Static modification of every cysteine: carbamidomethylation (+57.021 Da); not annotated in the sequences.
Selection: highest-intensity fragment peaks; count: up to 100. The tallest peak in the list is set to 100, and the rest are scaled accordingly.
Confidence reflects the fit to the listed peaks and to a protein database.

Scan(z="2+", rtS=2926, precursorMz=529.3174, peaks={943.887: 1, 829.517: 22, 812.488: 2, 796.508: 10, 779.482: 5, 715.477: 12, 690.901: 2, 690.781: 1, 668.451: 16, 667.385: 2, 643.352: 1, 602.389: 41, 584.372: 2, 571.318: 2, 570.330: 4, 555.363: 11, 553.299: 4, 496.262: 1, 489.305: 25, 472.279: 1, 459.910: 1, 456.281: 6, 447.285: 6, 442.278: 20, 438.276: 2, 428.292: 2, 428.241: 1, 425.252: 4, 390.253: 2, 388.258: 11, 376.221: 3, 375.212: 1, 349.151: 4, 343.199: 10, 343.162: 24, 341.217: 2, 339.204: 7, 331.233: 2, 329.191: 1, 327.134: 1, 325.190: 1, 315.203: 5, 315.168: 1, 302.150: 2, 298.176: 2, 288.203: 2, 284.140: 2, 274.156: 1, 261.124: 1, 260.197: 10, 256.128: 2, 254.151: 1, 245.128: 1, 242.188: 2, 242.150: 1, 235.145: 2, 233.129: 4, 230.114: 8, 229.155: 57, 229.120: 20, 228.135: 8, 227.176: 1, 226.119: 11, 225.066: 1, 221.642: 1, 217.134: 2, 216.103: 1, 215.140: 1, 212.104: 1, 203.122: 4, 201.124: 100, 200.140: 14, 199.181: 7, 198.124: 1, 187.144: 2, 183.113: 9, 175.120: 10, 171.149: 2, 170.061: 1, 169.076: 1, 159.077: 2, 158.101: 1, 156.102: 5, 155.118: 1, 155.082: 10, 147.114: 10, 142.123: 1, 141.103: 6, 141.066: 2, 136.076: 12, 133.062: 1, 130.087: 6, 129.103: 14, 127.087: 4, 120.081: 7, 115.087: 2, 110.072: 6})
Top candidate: DINIITGALK - 99%
Modified residues: none
Molecular formula: C47H84N12O15
Mass error: +2.2 ppm
Cleavages seen: 8 of 9
Order not shown by the fragments: D1-I2
Labelled peaks: 147.114 (y1 +K), 260.197 (y2 +L), 331.233 (y3 +A), 388.258 (y4 +G), 489.305 (y5 +T), 602.389 (y6 +I), 715.477 (y7 +I), 829.517 (y8 +N), 229.120 (b2 +DI), 343.162 (b3 +N), 129.103 (y1-H2O), 130.087 (y1-NH3), 242.188 (y2-H2O), 472.279 (y5-NH3), 584.372 (y6-H2O), 812.488 (y8-NH3), 201.124 (a2), 315.168 (a3), 141.066 (int. TG-H2O), 159.077 (int. TG), 187.144 (int. IT-CO), 199.181 (int. II-CO), 200.140 (int. IN-CO), 212.104 (int. TGA-H2O), 215.140 (int. IT), 227.176 (int. II), 228.135 (int. IN), 230.114 (int. TGA), 242.150 (int. GAL), 341.217 (int. INI), 343.199 (int. ITGA)

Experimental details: The sample was taken from Homo sapiens. Note that fragmentation was by HCD.